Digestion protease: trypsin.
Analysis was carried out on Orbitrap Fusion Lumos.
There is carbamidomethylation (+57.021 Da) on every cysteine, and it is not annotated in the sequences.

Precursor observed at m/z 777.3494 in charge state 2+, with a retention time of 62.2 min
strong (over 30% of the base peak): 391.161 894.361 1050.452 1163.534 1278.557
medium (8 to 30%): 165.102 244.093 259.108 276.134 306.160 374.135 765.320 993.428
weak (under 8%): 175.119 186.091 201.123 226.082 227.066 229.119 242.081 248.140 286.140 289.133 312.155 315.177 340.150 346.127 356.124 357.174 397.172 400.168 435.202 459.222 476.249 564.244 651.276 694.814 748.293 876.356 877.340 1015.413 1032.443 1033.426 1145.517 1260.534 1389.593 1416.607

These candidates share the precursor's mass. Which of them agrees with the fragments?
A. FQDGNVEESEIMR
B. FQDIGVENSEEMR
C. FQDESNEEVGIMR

Best fit: B

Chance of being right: 0.99
Ion assignments:
y9: 1050.452
y11: 1278.557
y10: 1163.534
b3: 391.161
y7: 894.361
b2: 276.134
y6: 765.320
y8: 993.428
int(QD): 244.093
y2: 306.160
b3-NH3: 374.135
b2-NH3: 259.108
y1: 175.119
y5: 651.276
y12-NH3: 1389.593
y9-NH3: 1033.426
y3: 435.202
y7-H2O: 876.356
y6-NH3: 748.293
int(DIG): 286.140
y7-NH3: 877.340
y4: 564.244
y9-H2O: 1032.443
int(DI-CO): 201.123
y10-H2O: 1145.517
y2-NH3: 289.133
a2: 248.140
int(DI): 229.119
int(SEE): 346.127
y12-H2O²⁺: 694.814
int(QDI): 357.174